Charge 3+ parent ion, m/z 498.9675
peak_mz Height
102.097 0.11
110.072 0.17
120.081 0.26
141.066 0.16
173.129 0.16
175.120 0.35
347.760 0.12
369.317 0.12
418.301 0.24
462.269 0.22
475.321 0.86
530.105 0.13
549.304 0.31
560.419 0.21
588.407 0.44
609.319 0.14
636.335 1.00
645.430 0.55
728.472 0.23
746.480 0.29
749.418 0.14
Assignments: 175.120 y1, 418.301 b1, 462.269 y4, 475.321 b2, 549.304 y5, 560.419 a3, 588.407 b3, 636.335 y6, 645.430 b4, 728.472 b5-H2O, 746.480 b5, 749.418 y7
Candidate: [TMTpro]-LGLGTLSSSLSR
Probability: 99%
Mods: a TMTpro tag on the N-terminus
Molecular formula: C58[13C]7H116N16[15N]2O21
Mass error: +4.6 ppm
Bonds covered: 9 of 11
From protein: Myotubularin-related protein 5 (Sbf1, Q6ZPE2)
Organism: Mus musculus
Order taken from the database: S9-S11

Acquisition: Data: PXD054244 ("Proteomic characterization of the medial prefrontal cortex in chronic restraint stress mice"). Source organism: Mus musculus. Sample conditions: material: medial prefrontal cortex. Digestion of the proteins employed trypsin. The experiment used Orbitrap Fusion Lumos as its mass spectrometer.